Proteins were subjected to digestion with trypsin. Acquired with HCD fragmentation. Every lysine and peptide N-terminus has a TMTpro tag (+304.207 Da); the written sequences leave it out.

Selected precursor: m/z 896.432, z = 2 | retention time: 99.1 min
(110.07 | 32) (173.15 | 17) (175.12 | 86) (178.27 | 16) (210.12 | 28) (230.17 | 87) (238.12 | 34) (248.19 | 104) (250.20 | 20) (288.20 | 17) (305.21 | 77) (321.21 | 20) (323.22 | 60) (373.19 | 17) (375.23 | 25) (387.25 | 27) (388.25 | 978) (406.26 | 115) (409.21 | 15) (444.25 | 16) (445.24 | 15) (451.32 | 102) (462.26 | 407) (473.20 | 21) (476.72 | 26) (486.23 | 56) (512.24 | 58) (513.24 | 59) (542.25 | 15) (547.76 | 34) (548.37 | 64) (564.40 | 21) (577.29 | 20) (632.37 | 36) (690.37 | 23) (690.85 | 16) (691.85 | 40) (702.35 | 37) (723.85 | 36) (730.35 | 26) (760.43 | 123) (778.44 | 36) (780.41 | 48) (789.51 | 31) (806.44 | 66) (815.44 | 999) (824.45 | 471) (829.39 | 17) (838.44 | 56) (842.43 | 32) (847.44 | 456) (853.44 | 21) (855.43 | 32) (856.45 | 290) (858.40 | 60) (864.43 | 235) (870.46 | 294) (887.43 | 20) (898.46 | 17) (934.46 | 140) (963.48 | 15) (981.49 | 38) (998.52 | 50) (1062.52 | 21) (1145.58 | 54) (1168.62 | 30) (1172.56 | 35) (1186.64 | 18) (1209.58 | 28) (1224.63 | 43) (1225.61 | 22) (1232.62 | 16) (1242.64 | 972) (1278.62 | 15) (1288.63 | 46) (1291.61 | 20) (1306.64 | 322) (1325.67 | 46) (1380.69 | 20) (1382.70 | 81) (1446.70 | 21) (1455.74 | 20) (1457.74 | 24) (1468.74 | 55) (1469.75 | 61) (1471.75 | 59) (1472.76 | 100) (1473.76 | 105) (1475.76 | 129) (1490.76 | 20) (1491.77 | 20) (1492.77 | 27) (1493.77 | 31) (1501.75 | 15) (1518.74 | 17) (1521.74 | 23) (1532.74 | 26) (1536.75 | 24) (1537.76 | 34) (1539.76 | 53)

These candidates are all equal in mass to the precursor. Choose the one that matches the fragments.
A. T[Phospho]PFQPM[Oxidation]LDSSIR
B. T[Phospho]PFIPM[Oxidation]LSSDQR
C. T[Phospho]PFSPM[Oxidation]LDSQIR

A fits best. Matched b and y ions: 13 for A, 6 for B and 7 for C.

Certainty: secure
Fragment assignments:
* 175.12 = y1
* 288.20 = y2
* 305.21 = cleaved tag
* 373.19 = PFQ internal
* 375.23 = y3
* 444.25 = y4-H2O
* 445.24 = y4-NH3
* 462.26 = y4
* 473.20 = PM[Oxidation]LD internal
* 486.23 = b1
* 577.29 = y5
* 632.37 = b3-H3PO4
* 690.37 = y6
* 702.35 = a3
* 730.35 = b3
* 760.43 = b4-H3PO4
* 847.44 = prec-H3PO4++
* 858.40 = b4
* 864.43 = prec-CH4SO++
* 870.46 = y8-CH4SO
* 887.43 = prec-H2O++
* 934.46 = y8
* 998.52 = y9-CH4SO
* 1062.52 = y9
* 1145.58 = y10-CH4SO
* 1209.58 = y10
* 1232.62 = b8-H3PO4
* 1242.64 = y11-CH4SO
* 1288.63 = y11-H2O
* 1306.64 = y11